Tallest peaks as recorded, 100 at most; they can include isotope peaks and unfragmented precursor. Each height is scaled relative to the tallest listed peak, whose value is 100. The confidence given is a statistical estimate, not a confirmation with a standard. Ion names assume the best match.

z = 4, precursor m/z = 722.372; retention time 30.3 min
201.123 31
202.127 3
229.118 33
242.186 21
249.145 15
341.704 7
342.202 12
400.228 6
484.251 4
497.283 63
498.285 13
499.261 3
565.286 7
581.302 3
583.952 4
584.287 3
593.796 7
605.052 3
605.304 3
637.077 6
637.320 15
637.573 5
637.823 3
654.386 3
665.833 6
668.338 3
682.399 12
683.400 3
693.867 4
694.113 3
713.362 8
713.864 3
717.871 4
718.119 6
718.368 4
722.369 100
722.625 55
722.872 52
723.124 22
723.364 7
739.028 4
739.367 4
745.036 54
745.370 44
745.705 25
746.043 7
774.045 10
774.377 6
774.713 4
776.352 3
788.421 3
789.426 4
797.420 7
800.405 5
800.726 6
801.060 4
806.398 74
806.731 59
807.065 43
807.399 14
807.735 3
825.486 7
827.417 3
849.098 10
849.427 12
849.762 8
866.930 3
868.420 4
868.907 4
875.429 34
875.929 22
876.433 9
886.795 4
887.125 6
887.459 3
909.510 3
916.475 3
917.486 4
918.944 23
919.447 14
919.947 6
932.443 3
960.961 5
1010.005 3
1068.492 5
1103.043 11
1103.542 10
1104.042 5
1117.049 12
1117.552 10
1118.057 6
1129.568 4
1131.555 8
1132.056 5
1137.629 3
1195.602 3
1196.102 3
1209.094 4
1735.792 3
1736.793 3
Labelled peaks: a2 at 201.123; a2 13C at 202.127; b2 at 229.118; int LK at 242.186; y4++ at 249.145; y6++ at 341.704; b3 at 342.202; y3 at 400.228; int SPGK[GG] at 484.251; y4 at 497.283; y4 13C at 498.285; y9++ at 499.261; int PSPGK[GG] at 581.302; y16+++ at 583.952; y16+++ 13C at 584.287; y23++++ at 637.077; b6 at 654.386; int PSPGK[GG]S at 668.338; y6 at 682.399; y6 13C at 683.400; precursor-H2O++++ at 717.871; precursor-NH3++++ at 718.119; precursor-NH3++++ 13C at 718.368; precursor++++ at 722.369; precursor++++ 13C at 722.625; precursor++++ 13C2 at 722.872; precursor++++ 13C3 at 723.124; y20+++ at 745.036; y20+++ 13C at 745.370; y20+++ 13C2 at 745.705; y20+++ 13C3 at 746.043; y21+++ at 774.045; y21+++ 13C at 774.377; y21+++ 13C2 at 774.713; y7 at 797.420; y22+++ at 806.398; y22+++ 13C at 806.731; y22+++ 13C2 at 807.065; y22+++ 13C3 at 807.399; y23+++ at 849.098; y23+++ 13C at 849.427; y23+++ 13C2 at 849.762; y16++ at 875.429; y16++ 13C at 875.929; y16++ 13C2 at 876.433; y24+++ at 886.795; y24+++ 13C at 887.125; y24+++ 13C2 at 887.459; y17++ at 918.944; y17++ 13C at 919.447; y17++ 13C2 at 919.947; b18++ at 1010.005; b20++ at 1103.043; b20++ 13C at 1103.542; b20++ 13C2 at 1104.042; y20++ at 1117.049; y20++ 13C at 1117.552; y20++ 13C2 at 1118.057; b21++ at 1131.555; b21++ 13C at 1132.056; b10 at 1137.629; b22++ at 1195.602; b22++ 13C at 1196.102; y22++ at 1209.094
Hits:
* DILKPSPGK[GG]SPGTRPEDEADGKPPQR 0.99
Mods: a diglycine remnant of ubiquitin on K9
Protein match: Sodium- and chloride-dependent taurine transporter (Slc6a6, O35316)

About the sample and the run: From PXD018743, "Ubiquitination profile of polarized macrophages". Biological source: Mus musculus. Sample conditions: material: macrophages; treatment: interleukin-4; extract: K-ε-GG ubiquitin remnant peptide enrichment. The protease here was trypsin. The instrument in this experiment was Q Exactive; ions were fragmented by HCD.